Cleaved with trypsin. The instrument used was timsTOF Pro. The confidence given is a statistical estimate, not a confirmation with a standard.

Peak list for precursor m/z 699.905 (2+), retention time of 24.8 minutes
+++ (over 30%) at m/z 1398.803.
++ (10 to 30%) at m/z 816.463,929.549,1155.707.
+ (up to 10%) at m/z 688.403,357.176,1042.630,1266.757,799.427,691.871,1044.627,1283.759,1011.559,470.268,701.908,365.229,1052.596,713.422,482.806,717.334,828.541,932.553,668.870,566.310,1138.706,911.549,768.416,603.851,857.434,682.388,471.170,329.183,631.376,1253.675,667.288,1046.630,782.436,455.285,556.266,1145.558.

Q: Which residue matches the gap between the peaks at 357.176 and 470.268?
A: They sit 113.092 apart, and that matches leucine or isoleucine (L/I) (residue mass 113.084).

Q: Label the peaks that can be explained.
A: y5 = 631.38; y6 +G = 688.40; y7 +Q = 816.46; y8 +L = 929.55; y9 +L = 1042.63; y10 +L = 1155.71; y11 +Q = 1283.76; b3 +DQL = 357.18; b4 +L = 470.27; b7 +LQG = 768.42; y7-NH3 = 799.43; y8-H2O = 911.55; y11-NH3 = 1266.76; b5-NH3 = 566.31; a3 = 329.18; prec = 1398.80

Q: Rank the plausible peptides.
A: DQLLLQGLENKK (secure, 99%)

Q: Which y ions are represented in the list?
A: y5, y6, y7, y8, y9, y10 and y11.

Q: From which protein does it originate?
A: ER membrane protein complex subunit 1 (AM587_10009623, A0A0W8DRS3), residues 366 to 377 (not unique: other genes encoding it, 4).

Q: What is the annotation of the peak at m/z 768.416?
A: m/z 768.416 is due to b7, that is, the first 7 residues (DQLLLQG), charge 1+.

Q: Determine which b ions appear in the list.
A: b3, b4 and b7.